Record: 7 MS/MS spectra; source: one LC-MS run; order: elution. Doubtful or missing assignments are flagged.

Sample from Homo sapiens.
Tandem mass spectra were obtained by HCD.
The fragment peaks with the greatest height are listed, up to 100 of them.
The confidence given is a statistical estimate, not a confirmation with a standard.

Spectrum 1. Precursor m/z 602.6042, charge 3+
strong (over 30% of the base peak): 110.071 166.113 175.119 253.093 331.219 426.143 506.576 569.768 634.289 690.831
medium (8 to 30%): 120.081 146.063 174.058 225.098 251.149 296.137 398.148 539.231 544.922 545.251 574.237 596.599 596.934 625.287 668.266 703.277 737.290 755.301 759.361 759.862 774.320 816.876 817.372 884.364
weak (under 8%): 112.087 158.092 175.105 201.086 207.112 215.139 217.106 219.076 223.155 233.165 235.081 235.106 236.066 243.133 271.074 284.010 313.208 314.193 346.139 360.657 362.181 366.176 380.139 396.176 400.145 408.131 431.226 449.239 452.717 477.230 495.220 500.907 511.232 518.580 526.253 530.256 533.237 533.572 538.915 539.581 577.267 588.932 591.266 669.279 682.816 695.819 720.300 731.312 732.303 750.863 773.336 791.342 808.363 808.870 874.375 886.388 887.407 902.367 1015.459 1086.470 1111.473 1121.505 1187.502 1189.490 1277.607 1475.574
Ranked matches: {"[Acetyl]-MDHLQSFIADC[Carbamidomethyl]DRR": "90%"}
Elemental formula: C74H116N24O25S2
Monoisotopic mass: 1804.7985 Da
Mass error: -4.3 ppm
Backbone bonds with an ion: 6 of 13
Taxon: Homo sapiens
Peak annotations: [(110.071, "immonium H"), (112.087, "immonium R-NH3"), (120.081, "immonium F"), (146.063, "a1+"), (158.092, "y1-NH3+"), (166.113, "y2++"), (174.058, "b1+"), (175.119, "y1+"), (207.112, "internal SF-CO"), (223.155, "internal HL-CO"), (225.098, "internal DH-CO"), (235.106, "internal SF"), (251.149, "internal HL"), (253.093, "internal DH"), (271.074, "b2-H2O+"), (313.208, "y2-H2O+"), (314.193, "y2-NH3+"), (331.219, "y2+"), (366.176, "internal DHL"), (398.148, "a3+"), (408.131, "b3-H2O+"), (426.143, "b3+"), (506.576, "y12+++"), (511.232, "a4+"), (539.231, "b4+"), (544.922, "y13+++"), (596.599, "precursor-H2O+++"), (596.934, "precursor-NH3+++"), (625.287, "y10-H2O++"), (634.289, "y10++"), (690.831, "y11++"), (737.290, "b6-NH3+"), (750.863, "y12-NH3++"), (759.361, "y12++"), (759.862, "y12++ M+1"), (774.320, "y6-H2O+"), (808.363, "y13-NH3++"), (808.870, "y13-NH3++ M+1"), (816.876, "y13++"), (817.372, "y13++ M+1"), (884.364, "b7-NH3+"), (887.407, "y7-H2O+"), (1121.505, "y9-H2O+"), (1475.574, "b12+")]

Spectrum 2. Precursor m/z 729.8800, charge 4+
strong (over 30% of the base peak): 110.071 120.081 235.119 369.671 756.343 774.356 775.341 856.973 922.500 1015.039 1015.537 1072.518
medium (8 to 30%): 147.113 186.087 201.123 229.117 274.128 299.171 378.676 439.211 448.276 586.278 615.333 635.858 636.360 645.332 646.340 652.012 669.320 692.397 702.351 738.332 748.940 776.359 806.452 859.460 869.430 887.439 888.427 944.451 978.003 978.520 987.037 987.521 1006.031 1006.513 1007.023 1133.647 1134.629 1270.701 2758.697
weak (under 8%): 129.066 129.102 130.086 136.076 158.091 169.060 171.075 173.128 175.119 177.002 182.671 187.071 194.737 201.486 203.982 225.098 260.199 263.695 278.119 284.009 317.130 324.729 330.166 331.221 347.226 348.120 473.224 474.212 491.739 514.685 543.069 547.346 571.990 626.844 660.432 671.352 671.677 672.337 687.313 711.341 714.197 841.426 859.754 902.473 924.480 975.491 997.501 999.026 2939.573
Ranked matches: {"HPGFFTSIGQMTDLIHTEKDLVTSLK selected as M+1": "90%"}
Elemental formula: C131H207N33O40S
Monoisotopic mass: 2914.4899 Da
Backbone bonds with an ion: 20 of 25
Taxon: Homo sapiens
Peak annotations: [(110.071, "immonium H"), (120.081, "immonium F"), (129.102, "y1-H2O+"), (130.086, "y1-NH3+"), (147.113, "y1+"), (158.091, "internal GQ-CO"), (173.128, "internal SI-CO"), (186.087, "internal GQ"), (201.123, "internal SI"), (229.117, "internal DL"), (235.119, "b2+"), (260.199, "y2+"), (274.128, "b3-H2O+"), (299.171, "internal IGQ"), (317.130, "internal GQM"), (330.166, "internal TDL"), (347.226, "y3+"), (348.120, "internal MTD"), (378.676, "b7-H2O++"), (439.211, "b4+"), (448.276, "y4+"), (547.346, "y5+"), (586.278, "b5+"), (615.333, "y16+++"), (626.844, "y11-H2O++"), (635.858, "y11++"), (636.360, "y11++ M+1"), (660.432, "y6+"), (669.320, "b6-H2O+"), (687.313, "b6+"), (692.397, "y12++"), (748.940, "y13++"), (756.343, "b7-H2O+"), (774.356, "b7+"), (806.452, "y14++"), (856.973, "y15++"), (869.430, "b8-H2O+"), (887.439, "b8+"), (922.500, "y16++"), (944.451, "b9+"), (978.003, "y17-NH3++"), (1006.031, "y18-H2O++"), (1006.513, "y18-NH3++"), (1007.023, "y18-NH3++ M+1"), (1015.039, "y18++"), (1015.537, "y18++ M+1"), (1072.518, "b10+"), (1133.647, "y10+"), (1270.701, "y11+")]

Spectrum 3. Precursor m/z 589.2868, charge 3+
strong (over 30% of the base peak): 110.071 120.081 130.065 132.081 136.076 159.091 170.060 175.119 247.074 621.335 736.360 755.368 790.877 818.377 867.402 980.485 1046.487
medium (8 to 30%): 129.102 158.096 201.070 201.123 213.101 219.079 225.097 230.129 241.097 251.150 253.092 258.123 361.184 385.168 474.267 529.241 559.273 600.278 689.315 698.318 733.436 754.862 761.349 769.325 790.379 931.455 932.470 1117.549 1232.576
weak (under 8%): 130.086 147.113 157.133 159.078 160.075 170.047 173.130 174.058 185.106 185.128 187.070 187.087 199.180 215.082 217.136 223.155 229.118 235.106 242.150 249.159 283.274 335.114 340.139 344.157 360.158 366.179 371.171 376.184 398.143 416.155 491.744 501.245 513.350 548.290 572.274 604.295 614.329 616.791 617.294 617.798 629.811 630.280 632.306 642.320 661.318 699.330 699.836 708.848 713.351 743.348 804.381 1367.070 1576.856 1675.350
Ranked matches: {"WALYDHLMDFLADR": "99%"}
Elemental formula: C82H116N20O22S
Monoisotopic mass: 1764.8294 Da
Mass error: +5.2 ppm
Backbone bonds with an ion: 12 of 13
Taxon: Homo sapiens
Peak annotations: [(110.071, "immonium H"), (120.081, "immonium F"), (136.076, "immonium Y"), (157.133, "internal AL-CO"), (159.091, "immonium W"), (175.119, "y1+"), (185.128, "internal AL"), (187.070, "internal AD"), (219.079, "internal MD-CO"), (223.155, "internal HL-CO"), (225.097, "internal DH-CO"), (230.129, "a2+"), (247.074, "internal MD"), (251.150, "internal HL"), (253.092, "internal DH"), (258.123, "b2+"), (344.157, "y3-NH3+"), (360.158, "internal LMD"), (361.184, "y3+"), (366.179, "internal DHL"), (376.184, "internal DFL"), (416.155, "internal YDH"), (474.267, "y4+"), (529.241, "internal LYDH"), (559.273, "y9++"), (616.791, "y10++"), (617.294, "y10++ M+1"), (617.798, "y10++ M+2"), (621.335, "y5+"), (689.315, "y11-H2O++"), (698.318, "y11++"), (736.360, "y6+"), (754.862, "y12++"), (755.368, "y12++ M+1"), (790.379, "y13++"), (790.877, "y13++ M+1"), (867.402, "y7+"), (980.485, "y8+"), (1117.549, "y9+"), (1232.576, "y10+")]

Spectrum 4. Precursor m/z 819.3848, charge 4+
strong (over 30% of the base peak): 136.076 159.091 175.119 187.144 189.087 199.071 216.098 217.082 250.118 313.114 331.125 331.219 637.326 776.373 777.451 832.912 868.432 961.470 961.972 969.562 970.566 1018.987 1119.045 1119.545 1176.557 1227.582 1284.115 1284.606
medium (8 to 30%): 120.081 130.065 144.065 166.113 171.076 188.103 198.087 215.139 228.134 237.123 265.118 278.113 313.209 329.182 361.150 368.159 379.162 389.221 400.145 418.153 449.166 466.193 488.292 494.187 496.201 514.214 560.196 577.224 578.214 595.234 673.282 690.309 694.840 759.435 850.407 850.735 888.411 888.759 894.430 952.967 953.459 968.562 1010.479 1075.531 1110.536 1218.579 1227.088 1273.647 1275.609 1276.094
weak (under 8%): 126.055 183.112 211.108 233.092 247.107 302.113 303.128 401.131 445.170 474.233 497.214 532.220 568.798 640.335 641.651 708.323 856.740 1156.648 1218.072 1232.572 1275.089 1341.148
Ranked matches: {"DTNYTLNTDSLDWALYDHLMDFLADRGV": "99%"}
Elemental formula: C145H212N36O49S
Monoisotopic mass: 3273.4925 Da
Mass error: +5.4 ppm
Backbone bonds with an ion: 18 of 27
Taxon: Homo sapiens
Peak annotations: [(120.081, "immonium F"), (136.076, "immonium Y"), (159.091, "immonium W"), (187.144, "internal TL-CO"), (188.103, "internal TN-CO"), (189.087, "a2+"), (198.087, "internal TN-H2O"), (199.071, "b2-H2O+"), (215.139, "internal TL"), (216.098, "internal TN"), (217.082, "b2+"), (228.134, "internal LN"), (237.123, "internal YT-CO"), (247.107, "internal YT-H2O"), (250.118, "internal NY-CO"), (265.118, "internal YT"), (278.113, "internal NY"), (302.113, "internal DW"), (303.128, "a3+"), (313.114, "b3-H2O+"), (329.182, "internal TLN"), (331.125, "b3+"), (361.150, "internal TNY-H2O"), (379.162, "internal TNY"), (389.221, "y7++"), (466.193, "a4+"), (494.187, "b4+"), (568.798, "y10++"), (577.224, "b5-H2O+"), (578.214, "b5-NH3+"), (595.234, "b5+"), (637.326, "y11++"), (690.309, "b6-H2O+"), (694.840, "y12++"), (708.323, "b6+"), (776.373, "y13++"), (832.912, "y14++"), (868.432, "y15++"), (952.967, "y16-NH3++"), (961.470, "y16++"), (961.972, "y16++ M+1"), (1010.479, "y17-NH3++"), (1018.987, "y17++"), (1075.531, "y18++"), (1110.536, "y19-NH3++"), (1119.045, "y19++"), (1119.545, "y10-NH3+"), (1176.557, "y20++"), (1218.072, "y21-H2O++"), (1218.579, "y21-NH3++"), (1227.088, "y21++"), (1227.582, "y21++ M+1"), (1273.647, "y11+"), (1275.089, "y22-H2O++"), (1275.609, "y22-NH3++"), (1284.115, "y22++"), (1284.606, "y22++ M+1")]

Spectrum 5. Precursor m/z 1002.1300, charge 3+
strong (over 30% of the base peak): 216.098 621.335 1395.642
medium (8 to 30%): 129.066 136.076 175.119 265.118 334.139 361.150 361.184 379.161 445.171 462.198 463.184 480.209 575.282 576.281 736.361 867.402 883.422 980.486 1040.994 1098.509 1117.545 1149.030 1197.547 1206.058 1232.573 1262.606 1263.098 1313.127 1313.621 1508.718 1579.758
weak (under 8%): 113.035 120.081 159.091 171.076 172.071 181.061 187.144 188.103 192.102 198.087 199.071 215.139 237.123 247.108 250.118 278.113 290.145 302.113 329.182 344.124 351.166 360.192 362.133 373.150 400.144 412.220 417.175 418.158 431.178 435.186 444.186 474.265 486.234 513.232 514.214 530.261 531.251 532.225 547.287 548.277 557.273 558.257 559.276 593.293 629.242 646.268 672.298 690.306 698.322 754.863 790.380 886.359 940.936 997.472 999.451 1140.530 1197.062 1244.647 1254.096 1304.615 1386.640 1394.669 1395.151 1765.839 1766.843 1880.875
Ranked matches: {"TNYTLNTDSLDWALYDHLMDFLADR selected as M+1": "60%", "TNYTLN[Deamidated]TDSLDWALYDHLMDFLADR": "30%"}
Taxon: Homo sapiens
Peak annotations for the leading candidate: [(120.081, "immonium F"), (136.076, "immonium Y"), (159.091, "immonium W"), (175.119, "y1+"), (187.144, "internal TL-CO"), (188.103, "a2+"), (198.087, "b2-H2O+"), (199.071, "b2-NH3+"), (215.139, "internal TL"), (216.098, "b2+"), (237.123, "internal YT-CO"), (247.108, "internal YT-H2O"), (250.118, "internal NY-CO"), (265.118, "internal YT"), (278.113, "internal NY"), (290.145, "y2+"), (302.113, "internal DW"), (329.182, "internal TLN"), (351.166, "a3+"), (361.150, "b3-H2O+"), (361.184, "y3+"), (362.133, "b3-NH3+"), (373.150, "internal DWA"), (379.161, "b3+"), (418.158, "internal NTDS"), (431.178, "internal DSLD"), (462.198, "b4-H2O+"), (463.184, "b4-NH3+"), (474.265, "y4+"), (480.209, "b4+"), (486.234, "internal LDWA"), (559.276, "y9++"), (575.282, "b5-H2O+"), (576.281, "b5-H2O+ M+1"), (593.293, "b5+"), (621.335, "y5+"), (690.306, "b6-NH3+"), (698.322, "y11++"), (736.361, "y6+"), (754.863, "y12++"), (790.380, "y13++"), (867.402, "y7+"), (883.422, "y14++"), (940.936, "y15++"), (980.486, "y8+"), (997.472, "y16++"), (1040.994, "y17++"), (1098.509, "y18++"), (1117.545, "y9+"), (1149.030, "y19++"), (1197.547, "y20-NH3++"), (1206.058, "y20++"), (1232.573, "y10+"), (1304.615, "y22-NH3++"), (1313.127, "y22++"), (1313.621, "y22++ M+1"), (1395.642, "y11+"), (1508.718, "y12+"), (1579.758, "y13+"), (1765.839, "y14+"), (1766.843, "y14+ M+1"), (1880.875, "y15+")]

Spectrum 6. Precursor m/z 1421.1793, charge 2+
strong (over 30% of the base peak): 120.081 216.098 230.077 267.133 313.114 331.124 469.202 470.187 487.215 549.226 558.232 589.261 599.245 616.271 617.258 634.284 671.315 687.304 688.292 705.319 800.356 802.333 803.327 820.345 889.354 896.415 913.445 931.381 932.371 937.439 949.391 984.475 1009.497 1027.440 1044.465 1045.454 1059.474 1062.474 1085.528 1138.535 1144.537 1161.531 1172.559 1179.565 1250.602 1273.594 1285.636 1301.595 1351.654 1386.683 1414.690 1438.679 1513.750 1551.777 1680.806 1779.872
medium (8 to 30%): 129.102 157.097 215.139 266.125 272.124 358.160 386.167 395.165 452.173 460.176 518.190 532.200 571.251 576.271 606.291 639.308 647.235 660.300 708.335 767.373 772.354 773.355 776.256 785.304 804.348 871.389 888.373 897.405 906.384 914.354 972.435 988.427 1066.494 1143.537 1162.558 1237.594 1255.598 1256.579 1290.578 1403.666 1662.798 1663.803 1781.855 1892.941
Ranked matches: {"GVDNTFADELVELSTALEHQEYITF": "99%"}
Elemental formula: C127H189N29O45
Monoisotopic mass: 2840.3392 Da
Mass error: +1.7 ppm
Backbone bonds with an ion: 19 of 24
Taxon: Homo sapiens
Peak annotations: [(120.081, "immonium F"), (129.102, "a2+"), (157.097, "b2+"), (215.139, "internal IT"), (216.098, "internal NT"), (230.077, "internal DN"), (266.125, "internal HQ"), (267.133, "y2+"), (272.124, "b3+"), (313.114, "internal DNT-H2O"), (331.124, "internal DNT"), (358.160, "internal DEL"), (386.167, "b4+"), (395.165, "internal EHQ"), (469.202, "b5-H2O+"), (470.187, "b5-NH3+"), (487.215, "b5+"), (558.232, "internal HQEY"), (606.291, "a6+"), (616.271, "b6-H2O+"), (617.258, "b6-NH3+"), (634.284, "b6+"), (687.304, "b7-H2O+"), (688.292, "b7-NH3+"), (705.319, "b7+"), (767.373, "y13-H2O++"), (802.333, "b8-H2O+"), (803.327, "b8-NH3+"), (820.345, "b8+"), (931.381, "b9-H2O+"), (932.371, "b9-NH3+"), (937.439, "y7+"), (949.391, "b9+"), (1044.465, "b10-H2O+"), (1045.454, "b10-NH3+"), (1062.474, "b10+"), (1066.494, "y8+"), (1085.528, "b20++"), (1143.537, "b11-H2O+"), (1161.531, "b11+"), (1179.565, "y9+"), (1250.602, "y10+"), (1290.578, "b12+"), (1351.654, "y11+"), (1403.666, "b13+"), (1438.679, "y12+"), (1551.777, "y13+"), (1662.798, "b16+"), (1663.803, "y14-NH3+"), (1680.806, "y14+"), (1779.872, "y15+"), (1892.941, "y16+")]

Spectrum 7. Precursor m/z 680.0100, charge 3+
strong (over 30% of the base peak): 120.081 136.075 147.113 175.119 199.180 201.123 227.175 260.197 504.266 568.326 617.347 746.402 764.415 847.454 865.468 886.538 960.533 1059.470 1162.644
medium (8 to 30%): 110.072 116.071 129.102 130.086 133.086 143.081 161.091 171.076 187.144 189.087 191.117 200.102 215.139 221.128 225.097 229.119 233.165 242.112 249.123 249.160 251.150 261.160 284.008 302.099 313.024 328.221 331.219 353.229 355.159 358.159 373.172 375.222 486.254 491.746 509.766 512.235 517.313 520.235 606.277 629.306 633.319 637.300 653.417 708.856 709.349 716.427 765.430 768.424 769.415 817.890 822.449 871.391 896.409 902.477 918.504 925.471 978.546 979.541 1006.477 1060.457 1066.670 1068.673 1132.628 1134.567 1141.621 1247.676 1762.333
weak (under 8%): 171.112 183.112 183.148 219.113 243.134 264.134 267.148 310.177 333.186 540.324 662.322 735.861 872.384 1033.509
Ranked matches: {"STALEHQEYITFLEDLK selected as M+1": "90%"}
Elemental formula: C92H141N21O31
Monoisotopic mass: 2036.0102 Da
Backbone bonds with an ion: 10 of 16
Taxon: Homo sapiens
Peak annotations: [(110.072, "immonium H"), (120.081, "immonium F"), (129.102, "y1-H2O+"), (130.086, "y1-NH3+"), (136.075, "immonium Y"), (147.113, "y1+"), (161.091, "a2+"), (171.076, "b2-H2O+"), (187.144, "internal IT-CO"), (189.087, "b2+"), (201.123, "internal DL-CO"), (215.139, "internal IT"), (221.128, "internal TF-CO"), (229.119, "internal DL"), (233.165, "internal FL-CO"), (242.112, "b3-H2O+"), (243.134, "internal LE"), (249.123, "internal TF"), (260.197, "y2+"), (261.160, "internal FL"), (358.159, "internal LED"), (375.222, "y3+"), (486.254, "y4-H2O+"), (504.266, "y4+"), (617.347, "y5+"), (637.300, "b11++"), (746.402, "y6-H2O+"), (764.415, "y6+"), (847.454, "y7-H2O+"), (865.468, "y7+"), (896.409, "b8+"), (960.533, "y8-H2O+"), (978.546, "y8+"), (979.541, "y8+ M+1"), (1059.470, "b9+"), (1141.621, "y9+")]